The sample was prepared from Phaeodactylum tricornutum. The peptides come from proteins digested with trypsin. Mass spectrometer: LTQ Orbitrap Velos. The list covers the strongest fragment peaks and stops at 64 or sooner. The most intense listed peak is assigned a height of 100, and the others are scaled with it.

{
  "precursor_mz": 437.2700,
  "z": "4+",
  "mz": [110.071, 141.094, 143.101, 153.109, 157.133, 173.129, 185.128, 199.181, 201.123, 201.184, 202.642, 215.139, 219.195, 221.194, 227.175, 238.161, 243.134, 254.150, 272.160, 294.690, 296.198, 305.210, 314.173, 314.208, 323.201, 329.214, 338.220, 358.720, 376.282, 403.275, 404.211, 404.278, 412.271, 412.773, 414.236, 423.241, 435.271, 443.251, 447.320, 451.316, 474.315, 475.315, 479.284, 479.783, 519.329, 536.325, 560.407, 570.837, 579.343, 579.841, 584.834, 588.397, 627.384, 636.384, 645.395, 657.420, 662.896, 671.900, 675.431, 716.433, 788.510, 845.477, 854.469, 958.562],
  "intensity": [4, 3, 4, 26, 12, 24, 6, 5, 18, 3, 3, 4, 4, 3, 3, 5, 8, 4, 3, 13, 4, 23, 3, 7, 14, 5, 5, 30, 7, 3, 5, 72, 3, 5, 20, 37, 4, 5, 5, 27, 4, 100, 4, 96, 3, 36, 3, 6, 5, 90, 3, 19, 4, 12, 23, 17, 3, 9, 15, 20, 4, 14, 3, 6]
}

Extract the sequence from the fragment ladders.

Precursor m/z 437.2700, charge 4+, neutral mass 1745.051 Da.

Start at 19.018 (water plus a proton) and follow the y series from the C-terminus:
y1 451.316: +432.298 = K(+304.21)
y3 645.395: +194.079 = possibly G + H (order not shown)
y4 716.433: +71.038 = A
y5 845.477: +129.044 = E
y6 958.562: +113.085 = L/I
Difference between MH+ and the last y ion: 787.50 = a gap, left open

b series (read from the N-terminus; start 1.007, a proton):
b1 404.278: +403.271 = V with the terminal +304.21
b2 475.315: +71.037 = A
b3 588.397: +113.082 = L/I
b4 675.431: +87.034 = S
b5 788.510: +113.079 = L/I

So far the sequence reads (itraq8)-VALSLLEA[194.079 Da]K(itraq8), with masses in place of the unread parts. L = Leu or Ile.

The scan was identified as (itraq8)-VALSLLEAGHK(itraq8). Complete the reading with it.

The gap of 194.079 is GH, calculated 194.080.
Peptide mass: 1745.066 Da (calculated).

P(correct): 0.99
Fragment annotation: b2 at 475.315; y6^2 at 479.783; y8^2 at 579.841; b1 at 404.278; y5^2 at 423.241; y7^2 at 536.325; y4^2 at 358.720; y1 at 451.316; int. LS-CO at 173.129; y3 at 645.395; tag ion at 305.210; y4 at 716.433; y5-H2O^2 at 414.236; b3 at 588.397; int. LS at 201.123; b4-H2O at 657.420; b4 at 675.431; y5 at 845.477; y3^2 at 323.201; y2^2 at 294.690; y9^2 at 636.384; int. AL-CO at 157.133; y10^2 at 671.900; int. LE at 243.134; int. LSL at 314.208; a1 at 376.282; int. AL at 185.128; y6 at 958.562; y8-H2O^2 at 570.837; a2 at 447.320; int. LL-CO at 199.181; int. SLLE at 443.251; int. ALS-H2O at 254.150; Imm-H at 110.071; y3-H2O at 627.384; int. LSL-H2O at 296.198; b5 at 788.510; int. LE-CO at 215.139; y10-H2O^2 at 662.896; int. LL at 227.175; int. ALS at 272.160; a3 at 560.407